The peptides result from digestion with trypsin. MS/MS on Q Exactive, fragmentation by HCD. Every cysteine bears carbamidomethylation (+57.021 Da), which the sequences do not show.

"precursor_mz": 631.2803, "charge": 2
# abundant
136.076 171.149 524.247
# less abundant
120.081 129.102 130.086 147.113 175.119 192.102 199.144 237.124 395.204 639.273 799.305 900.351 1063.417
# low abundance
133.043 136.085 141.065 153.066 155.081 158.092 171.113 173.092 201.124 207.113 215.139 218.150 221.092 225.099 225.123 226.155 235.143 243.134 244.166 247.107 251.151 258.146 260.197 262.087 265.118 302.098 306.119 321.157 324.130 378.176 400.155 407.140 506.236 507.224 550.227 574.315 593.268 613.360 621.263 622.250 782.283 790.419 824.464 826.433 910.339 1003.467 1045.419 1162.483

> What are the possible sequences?
* VVYTCN(deam)EGYR: 99%

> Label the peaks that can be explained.
C(cam) immonium = 133.043 | Y immonium = 136.076 | y1-NH3 = 158.092 | a2 = 171.149 | y1 = 175.119 | b2 = 199.144 | int GY = 221.092 | int YT-CO = 237.124 | int YT-H2O = 247.107 | int TC = 262.087 | int YT = 265.118 | int N(deam)EG = 302.098 | y2-NH3 = 321.157 | y3-NH3 = 378.176 | y3 = 395.204 | y6 2+ = 400.155 | y4-H2O = 506.236 | y4-NH3 = 507.224 | y4 = 524.247 | y5-H2O = 621.263 | y5-NH3 = 622.250 | y5 = 639.273 | y6-NH3 = 782.283 | y6 = 799.305 | y7 = 900.351 | y8 = 1063.417 | y9 = 1162.483

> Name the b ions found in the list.
b2.

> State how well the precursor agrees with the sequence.
Calc. m/z 631.2795, error +1.2 ppm.